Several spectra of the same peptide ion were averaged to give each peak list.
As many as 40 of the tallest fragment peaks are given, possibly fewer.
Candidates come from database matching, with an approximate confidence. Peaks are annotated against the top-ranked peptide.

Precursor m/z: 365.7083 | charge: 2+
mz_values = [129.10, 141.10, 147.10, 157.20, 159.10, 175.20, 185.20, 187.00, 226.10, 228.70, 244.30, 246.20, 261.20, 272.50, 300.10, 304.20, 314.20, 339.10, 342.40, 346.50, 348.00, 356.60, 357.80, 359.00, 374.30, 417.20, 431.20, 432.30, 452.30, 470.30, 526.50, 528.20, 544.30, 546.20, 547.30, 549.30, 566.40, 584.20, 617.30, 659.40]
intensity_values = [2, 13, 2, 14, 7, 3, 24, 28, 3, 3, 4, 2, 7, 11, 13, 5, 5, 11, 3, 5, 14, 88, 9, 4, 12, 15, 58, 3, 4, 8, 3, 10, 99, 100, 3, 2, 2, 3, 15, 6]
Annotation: 147.10 y1 +K, 261.20 y2 +N, 374.30 y3 +L, 431.20 y4 +G, 544.30 y5 +L, 659.40 y6 +D, 187.00 b2 +AD, 300.10 b3 +L, 470.30 b5 +GL, 584.20 b6 +N, 129.10 y1-H2O, 339.10 b4-H2O, 452.30 b5-H2O, 566.40 b6-H2O, 159.10 a2, 356.60 prec-H2O^2+, 432.30 y4 13C
Possible sequences: {"ADLGLNK": "99%"}
Molecular formula: C31H55N9O11; Matched intensity: 57%; Bonds covered: 6 of 6; Species: Schizosaccharomyces pombe; Residues the ladder does not order: none

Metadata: Origin (species): Schizosaccharomyces pombe. Spectra were acquired by CID fragmentation. Low-resolution MS/MS; allow 0.5 m/z on fragment masses.